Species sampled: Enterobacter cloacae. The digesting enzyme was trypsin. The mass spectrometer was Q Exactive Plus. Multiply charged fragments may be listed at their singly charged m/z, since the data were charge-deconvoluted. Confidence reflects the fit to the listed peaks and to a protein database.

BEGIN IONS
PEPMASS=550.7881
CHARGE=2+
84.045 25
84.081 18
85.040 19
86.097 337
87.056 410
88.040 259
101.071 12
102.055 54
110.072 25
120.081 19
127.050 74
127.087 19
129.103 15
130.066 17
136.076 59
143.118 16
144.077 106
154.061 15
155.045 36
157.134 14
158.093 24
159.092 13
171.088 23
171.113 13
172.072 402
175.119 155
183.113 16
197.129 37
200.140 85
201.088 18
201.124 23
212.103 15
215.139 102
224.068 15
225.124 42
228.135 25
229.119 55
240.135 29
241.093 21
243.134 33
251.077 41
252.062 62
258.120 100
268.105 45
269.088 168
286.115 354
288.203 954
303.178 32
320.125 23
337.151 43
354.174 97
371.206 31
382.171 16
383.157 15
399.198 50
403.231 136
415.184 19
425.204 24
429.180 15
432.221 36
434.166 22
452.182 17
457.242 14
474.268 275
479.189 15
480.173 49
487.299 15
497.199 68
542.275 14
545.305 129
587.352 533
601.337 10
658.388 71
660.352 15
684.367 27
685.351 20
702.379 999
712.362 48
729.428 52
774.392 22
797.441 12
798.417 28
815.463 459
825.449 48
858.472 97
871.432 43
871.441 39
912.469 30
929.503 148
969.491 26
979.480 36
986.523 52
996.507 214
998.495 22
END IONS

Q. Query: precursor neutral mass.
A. It is 1099.562 Da, since (m/z − 1.00728) × 2 gives that value.

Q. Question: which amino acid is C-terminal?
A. Residue: arginine (R).

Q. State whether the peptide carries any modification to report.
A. None to report.

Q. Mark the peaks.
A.
| m/z | ion |
|---|---|
| 175.12 | y1 |
| 288.20 | y2 |
| 403.23 | y3 |
| 474.27 | y4 |
| 587.35 | y5 |
| 702.38 | y6 |
| 815.46 | y7 |
| 929.50 | y8 |
| 986.52 | y9 |
| 172.07 | b2 |
| 286.12 | b3 |
| 399.20 | b4 |
| 158.09 | y1-NH3 |
| 457.24 | y4-NH3 |
| 684.37 | y6-H2O |
| 685.35 | y6-NH3 |
| 154.06 | b2-H2O |
| 155.05 | b2-NH3 |
| 268.11 | b3-H2O |
| 269.09 | b3-NH3 |
| 382.17 | b4-NH3 |
| 497.20 | b5-NH3 |
| 87.06 | a1 |
| 144.08 | a2 |
| 258.12 | a3 |
| 371.21 | a4 |
| 542.28 | precursor-NH3++ |
| 200.14 | internal NI-CO |
| 201.12 | internal ID-CO |
| 228.14 | internal NI |
| 229.12 | internal ID |
| 415.18 | internal DLAD |
| 86.10 | imm(L/I) |
| 88.04 | imm(D) |

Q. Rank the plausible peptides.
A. NGNIDLADLR (confident, 99%)

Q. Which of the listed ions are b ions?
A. b2, b3 and b4.

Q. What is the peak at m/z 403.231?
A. m/z: 403.231 | Ion: y3 | Description: the last 3 residues (DLR), charge 1+